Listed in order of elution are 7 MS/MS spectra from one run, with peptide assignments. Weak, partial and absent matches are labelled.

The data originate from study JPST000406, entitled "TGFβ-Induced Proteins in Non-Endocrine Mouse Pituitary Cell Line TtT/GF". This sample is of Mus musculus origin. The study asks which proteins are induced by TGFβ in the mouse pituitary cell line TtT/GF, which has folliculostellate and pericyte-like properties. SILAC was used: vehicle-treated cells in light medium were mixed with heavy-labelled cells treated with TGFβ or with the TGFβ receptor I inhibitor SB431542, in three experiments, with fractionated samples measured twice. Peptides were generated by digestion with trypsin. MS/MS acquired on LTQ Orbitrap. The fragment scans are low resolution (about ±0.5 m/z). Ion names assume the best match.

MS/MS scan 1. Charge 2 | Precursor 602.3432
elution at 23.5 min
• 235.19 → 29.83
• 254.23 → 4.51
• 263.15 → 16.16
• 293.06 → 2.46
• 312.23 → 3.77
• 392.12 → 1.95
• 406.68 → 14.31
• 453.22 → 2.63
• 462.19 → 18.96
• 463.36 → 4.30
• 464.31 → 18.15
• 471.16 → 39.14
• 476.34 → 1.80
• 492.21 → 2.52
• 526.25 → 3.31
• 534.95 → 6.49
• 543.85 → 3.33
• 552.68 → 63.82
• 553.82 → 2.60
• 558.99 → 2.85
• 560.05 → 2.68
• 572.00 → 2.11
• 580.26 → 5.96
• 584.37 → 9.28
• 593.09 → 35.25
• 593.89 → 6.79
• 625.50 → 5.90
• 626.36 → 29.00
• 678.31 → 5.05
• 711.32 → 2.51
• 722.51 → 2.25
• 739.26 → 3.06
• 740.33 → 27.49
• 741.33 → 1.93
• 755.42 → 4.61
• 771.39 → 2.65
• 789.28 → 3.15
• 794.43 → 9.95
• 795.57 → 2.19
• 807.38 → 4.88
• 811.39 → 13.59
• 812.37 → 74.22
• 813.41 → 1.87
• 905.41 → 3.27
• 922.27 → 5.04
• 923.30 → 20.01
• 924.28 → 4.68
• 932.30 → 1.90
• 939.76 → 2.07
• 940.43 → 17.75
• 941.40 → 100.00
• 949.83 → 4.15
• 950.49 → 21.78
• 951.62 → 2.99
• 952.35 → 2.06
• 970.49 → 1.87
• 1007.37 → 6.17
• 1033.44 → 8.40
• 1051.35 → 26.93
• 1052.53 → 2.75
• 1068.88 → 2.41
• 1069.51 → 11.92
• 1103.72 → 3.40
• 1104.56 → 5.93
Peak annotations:
y2+	254.23
y4+	464.31
y5+	626.36
y6+	755.42
y7+	812.37
y7++	406.68
y8+	941.40
y8++	471.16
y9+	1104.56
y9++	552.68
b2+	263.15
b3+	392.12
b6+	740.33
b8+	950.49
b9+	1051.35
y7-H2O+	794.43
y8-H2O++	462.19
b9-H2O+	1033.44
a2+	235.19
precursor-H2O++	593.09
b6+ iso1	741.33
y7+ iso1	813.41
b8+ iso1	951.62
b9+ iso1	1052.53
Proposed peptides:
  VYEGER[+6.0201]PLTK[+6.0201] [0.99]
Chemical formula: C41[13C]12H86N14O17
Measured neutral mass: 1202.672 Da

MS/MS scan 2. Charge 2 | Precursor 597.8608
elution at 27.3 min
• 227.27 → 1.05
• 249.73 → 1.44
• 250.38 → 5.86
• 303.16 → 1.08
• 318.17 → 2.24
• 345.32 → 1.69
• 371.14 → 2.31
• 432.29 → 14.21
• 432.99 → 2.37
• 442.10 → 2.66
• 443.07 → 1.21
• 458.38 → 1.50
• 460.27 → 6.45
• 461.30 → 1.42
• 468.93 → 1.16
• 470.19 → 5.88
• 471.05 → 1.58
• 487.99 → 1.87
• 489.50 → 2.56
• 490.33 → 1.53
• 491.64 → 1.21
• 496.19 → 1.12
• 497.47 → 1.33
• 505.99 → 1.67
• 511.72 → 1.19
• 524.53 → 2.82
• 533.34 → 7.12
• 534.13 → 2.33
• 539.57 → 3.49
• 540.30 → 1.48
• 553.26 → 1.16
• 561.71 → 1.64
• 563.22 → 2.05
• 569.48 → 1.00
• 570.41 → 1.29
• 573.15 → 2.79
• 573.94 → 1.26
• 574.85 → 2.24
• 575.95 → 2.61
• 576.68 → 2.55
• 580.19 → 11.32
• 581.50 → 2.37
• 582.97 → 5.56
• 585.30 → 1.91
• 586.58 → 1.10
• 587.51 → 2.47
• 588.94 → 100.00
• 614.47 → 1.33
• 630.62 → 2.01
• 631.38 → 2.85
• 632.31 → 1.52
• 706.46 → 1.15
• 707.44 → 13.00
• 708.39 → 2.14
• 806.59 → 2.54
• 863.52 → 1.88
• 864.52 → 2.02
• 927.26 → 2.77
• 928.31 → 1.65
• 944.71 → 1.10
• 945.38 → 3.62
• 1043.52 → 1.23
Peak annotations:
y4+	460.27
y6+	707.44
y7+	806.59
y8++	432.29
y10++	533.34
b9+	945.38
b4-H2O+	371.14
b5-H2O+	470.19
precursor-H2O++	588.94
y4+ iso1	461.30
b5-H2O+ iso1	471.05
y6+ iso1	708.39
Proposed peptides:
  ESDGVLK[+6.0201]PLPK[+6.0201] [0.99]
Chemical formula: C41[13C]12H91N13O17
Measured neutral mass: 1193.707 Da

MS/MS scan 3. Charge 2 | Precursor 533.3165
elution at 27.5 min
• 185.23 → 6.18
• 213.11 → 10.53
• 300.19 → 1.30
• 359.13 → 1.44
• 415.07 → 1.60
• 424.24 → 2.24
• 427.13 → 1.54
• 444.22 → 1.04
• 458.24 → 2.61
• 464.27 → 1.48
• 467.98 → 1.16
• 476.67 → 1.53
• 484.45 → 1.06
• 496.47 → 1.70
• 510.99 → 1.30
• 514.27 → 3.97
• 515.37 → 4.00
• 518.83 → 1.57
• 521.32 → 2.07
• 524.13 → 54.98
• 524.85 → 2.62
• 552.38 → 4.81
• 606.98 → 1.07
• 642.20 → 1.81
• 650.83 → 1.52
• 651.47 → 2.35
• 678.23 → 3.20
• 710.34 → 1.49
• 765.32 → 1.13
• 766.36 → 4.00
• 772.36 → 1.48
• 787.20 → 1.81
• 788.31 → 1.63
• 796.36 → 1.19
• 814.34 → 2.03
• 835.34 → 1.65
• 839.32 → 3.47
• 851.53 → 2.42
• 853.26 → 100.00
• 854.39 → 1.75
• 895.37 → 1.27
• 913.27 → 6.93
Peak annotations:
y4+	424.24
y5+	552.38
y6+	651.47
y7+	766.36
y8+	853.26
b2+	213.11
b5+	514.27
b8+	814.34
b9+	913.27
a2+	185.23
precursor-H2O++	524.13
y8+ iso1	854.39
Proposed peptides:
  LVSDVQTAVK[+6.0201] [0.99]
Chemical formula: C40[13C]6H82N12O16
Measured neutral mass: 1064.618 Da

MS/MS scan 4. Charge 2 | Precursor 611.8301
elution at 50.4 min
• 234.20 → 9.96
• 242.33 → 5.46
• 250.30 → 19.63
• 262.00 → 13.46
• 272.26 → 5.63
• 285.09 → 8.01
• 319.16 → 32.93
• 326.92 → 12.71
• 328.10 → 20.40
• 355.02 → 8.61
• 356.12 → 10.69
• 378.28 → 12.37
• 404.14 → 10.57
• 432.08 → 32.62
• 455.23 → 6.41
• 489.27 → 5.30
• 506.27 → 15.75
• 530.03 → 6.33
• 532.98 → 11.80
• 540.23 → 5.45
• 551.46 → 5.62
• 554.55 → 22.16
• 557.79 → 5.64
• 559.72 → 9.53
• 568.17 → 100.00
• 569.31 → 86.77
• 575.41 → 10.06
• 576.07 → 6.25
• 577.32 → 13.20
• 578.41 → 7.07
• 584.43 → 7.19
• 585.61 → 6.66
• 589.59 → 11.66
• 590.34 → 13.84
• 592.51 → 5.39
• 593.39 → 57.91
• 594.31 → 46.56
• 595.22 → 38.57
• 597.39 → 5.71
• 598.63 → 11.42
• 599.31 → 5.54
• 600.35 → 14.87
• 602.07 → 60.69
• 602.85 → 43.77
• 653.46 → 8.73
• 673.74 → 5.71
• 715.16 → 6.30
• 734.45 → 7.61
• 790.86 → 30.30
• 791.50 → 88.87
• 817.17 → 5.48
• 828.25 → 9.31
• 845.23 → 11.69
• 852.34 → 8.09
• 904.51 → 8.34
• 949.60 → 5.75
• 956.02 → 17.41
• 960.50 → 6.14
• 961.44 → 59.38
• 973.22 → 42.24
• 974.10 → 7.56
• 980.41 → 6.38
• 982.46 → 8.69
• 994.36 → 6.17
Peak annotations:
y2+	250.30
y3+	378.28
y6+	734.45
y7+	791.50
y8+	904.51
y9+	961.44
b2+	262.00
b3+	319.16
b4+	432.08
b5+	489.27
b8+	845.23
b9+	973.22
b6-H2O+	599.31
b6-NH3+	600.35
b7-NH3+	715.16
b8-NH3+	828.25
a2+	234.20
a4+	404.14
b9+ iso1	974.10
Proposed peptides:
  NFGIGQDIQPK[+6.0201] [0.99]
Chemical formula: C48[13C]6H85N15O17
Measured neutral mass: 1221.646 Da

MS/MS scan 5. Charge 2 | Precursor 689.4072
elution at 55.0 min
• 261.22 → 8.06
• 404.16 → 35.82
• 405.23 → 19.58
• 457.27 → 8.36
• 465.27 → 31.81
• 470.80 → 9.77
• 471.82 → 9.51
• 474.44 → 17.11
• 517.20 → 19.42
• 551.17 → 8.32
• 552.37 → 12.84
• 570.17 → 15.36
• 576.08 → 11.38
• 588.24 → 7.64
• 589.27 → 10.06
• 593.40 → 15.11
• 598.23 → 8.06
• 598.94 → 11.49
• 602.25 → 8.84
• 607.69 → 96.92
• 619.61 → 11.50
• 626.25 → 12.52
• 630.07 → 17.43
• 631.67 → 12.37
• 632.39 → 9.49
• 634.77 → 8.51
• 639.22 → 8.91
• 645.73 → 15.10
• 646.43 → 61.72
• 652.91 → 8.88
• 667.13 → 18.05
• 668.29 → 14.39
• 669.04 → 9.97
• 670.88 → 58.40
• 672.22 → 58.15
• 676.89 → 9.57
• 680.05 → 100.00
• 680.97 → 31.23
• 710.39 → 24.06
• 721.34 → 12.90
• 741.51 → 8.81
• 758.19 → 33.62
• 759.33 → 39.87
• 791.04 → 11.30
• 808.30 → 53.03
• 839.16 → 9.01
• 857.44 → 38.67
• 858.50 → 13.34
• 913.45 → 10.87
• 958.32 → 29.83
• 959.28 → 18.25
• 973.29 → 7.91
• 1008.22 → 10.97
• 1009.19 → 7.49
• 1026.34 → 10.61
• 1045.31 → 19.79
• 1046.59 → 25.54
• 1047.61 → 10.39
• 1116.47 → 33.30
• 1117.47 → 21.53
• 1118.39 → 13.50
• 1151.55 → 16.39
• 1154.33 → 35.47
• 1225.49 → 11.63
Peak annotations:
y4+	465.27
y5+	593.40
y6+	721.34
y7+	808.30
y10+	1151.55
b4+	457.27
b5+	570.17
b8+	913.45
b9+	1026.34
b10+	1154.33
b11+	1225.49
b6-H2O+	639.22
precursor-H2O++	680.05
Proposed peptides:
  IIETLSQQLQAK[+6.0201] [0.99]
Chemical formula: C54[13C]6H106N16O20
Measured neutral mass: 1376.800 Da

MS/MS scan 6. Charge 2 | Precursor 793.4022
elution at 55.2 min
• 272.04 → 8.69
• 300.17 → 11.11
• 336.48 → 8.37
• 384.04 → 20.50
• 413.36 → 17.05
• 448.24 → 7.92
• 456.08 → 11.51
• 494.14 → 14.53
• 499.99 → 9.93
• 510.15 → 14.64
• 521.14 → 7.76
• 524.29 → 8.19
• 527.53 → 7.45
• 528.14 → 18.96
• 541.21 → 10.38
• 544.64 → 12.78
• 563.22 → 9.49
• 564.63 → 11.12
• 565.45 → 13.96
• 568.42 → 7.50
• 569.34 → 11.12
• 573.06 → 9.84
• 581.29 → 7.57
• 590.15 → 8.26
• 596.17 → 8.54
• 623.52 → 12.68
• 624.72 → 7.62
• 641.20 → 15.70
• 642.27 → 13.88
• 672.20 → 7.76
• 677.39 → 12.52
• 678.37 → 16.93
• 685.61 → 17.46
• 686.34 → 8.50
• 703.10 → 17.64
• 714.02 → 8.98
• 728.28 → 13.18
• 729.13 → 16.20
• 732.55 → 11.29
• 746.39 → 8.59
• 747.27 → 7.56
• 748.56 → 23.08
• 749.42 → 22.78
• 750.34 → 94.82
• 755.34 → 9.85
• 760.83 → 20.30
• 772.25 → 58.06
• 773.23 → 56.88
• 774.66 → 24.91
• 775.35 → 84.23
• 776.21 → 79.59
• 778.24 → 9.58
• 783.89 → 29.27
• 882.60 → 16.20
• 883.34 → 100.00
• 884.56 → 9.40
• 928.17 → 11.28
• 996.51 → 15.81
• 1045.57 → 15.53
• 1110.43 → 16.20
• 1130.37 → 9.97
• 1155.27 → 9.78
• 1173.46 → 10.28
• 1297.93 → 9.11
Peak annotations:
y3+	413.36
y4+	541.21
y8+	883.34
y9+	996.51
y10+	1110.43
b5+	590.15
b6+	703.10
b10+	1045.57
b11+	1173.46
y4-NH3+	524.29
b5-NH3+	573.06
b6-NH3+	686.34
b7-H2O+	772.25
a4+	448.24
Proposed peptides:
  VNDFNLSPGTQPYK[+6.0201] [0.90]
Chemical formula: C65[13C]6H106N18O23
Measured neutral mass: 1584.790 Da

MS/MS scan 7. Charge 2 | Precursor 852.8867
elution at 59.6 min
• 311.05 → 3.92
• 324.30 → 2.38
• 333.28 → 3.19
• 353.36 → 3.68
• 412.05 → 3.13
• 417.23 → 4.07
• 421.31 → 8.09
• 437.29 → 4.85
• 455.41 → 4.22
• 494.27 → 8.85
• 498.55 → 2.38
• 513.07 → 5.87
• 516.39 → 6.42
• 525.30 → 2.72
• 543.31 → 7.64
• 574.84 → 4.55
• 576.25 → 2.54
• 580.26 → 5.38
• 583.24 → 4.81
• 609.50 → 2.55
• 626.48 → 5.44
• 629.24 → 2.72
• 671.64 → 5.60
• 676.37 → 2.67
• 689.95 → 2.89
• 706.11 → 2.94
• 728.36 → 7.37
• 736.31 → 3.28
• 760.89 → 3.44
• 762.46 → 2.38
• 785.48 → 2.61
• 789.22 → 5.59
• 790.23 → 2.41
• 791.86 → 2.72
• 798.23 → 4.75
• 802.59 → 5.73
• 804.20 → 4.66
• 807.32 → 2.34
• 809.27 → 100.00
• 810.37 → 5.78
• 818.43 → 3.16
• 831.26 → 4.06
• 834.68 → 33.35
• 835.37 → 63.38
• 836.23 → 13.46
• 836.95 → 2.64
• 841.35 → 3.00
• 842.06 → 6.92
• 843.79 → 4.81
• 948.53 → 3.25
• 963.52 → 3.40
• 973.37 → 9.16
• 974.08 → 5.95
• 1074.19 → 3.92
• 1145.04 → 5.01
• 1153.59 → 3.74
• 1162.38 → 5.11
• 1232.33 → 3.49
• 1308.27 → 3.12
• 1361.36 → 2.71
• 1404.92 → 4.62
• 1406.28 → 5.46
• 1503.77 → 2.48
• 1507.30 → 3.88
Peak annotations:
y4+	543.31
y6+	728.36
y7++	421.31
y8+	973.37
y10+	1232.33
b10+	1162.38
y4-H2O+	525.30
a7+	835.37
Proposed peptides:
  MIVEC[+57.0215]VMNNATC[+57.0215]TR[+6.0201] [0.50]
Measured neutral mass: 1703.759 Da